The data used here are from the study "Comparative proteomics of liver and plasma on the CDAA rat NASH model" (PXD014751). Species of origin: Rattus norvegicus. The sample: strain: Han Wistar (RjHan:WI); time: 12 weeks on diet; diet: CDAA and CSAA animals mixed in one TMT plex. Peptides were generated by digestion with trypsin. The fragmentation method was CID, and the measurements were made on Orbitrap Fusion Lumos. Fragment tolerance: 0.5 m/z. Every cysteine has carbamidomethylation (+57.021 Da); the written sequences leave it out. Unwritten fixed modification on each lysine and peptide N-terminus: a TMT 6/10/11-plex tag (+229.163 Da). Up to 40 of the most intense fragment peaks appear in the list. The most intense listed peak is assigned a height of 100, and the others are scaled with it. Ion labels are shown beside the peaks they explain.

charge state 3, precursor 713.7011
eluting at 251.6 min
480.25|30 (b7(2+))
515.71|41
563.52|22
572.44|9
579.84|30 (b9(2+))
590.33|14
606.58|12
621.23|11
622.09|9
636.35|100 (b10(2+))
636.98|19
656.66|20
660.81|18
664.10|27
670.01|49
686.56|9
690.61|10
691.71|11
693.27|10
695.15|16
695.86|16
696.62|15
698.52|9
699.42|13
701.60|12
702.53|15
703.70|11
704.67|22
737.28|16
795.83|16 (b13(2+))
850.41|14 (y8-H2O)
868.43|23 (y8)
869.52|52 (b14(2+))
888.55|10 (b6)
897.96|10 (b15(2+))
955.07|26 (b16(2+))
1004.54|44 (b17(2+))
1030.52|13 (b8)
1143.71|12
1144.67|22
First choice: EQNSSLAAQIFDGFGNVL
Reliability: toss-up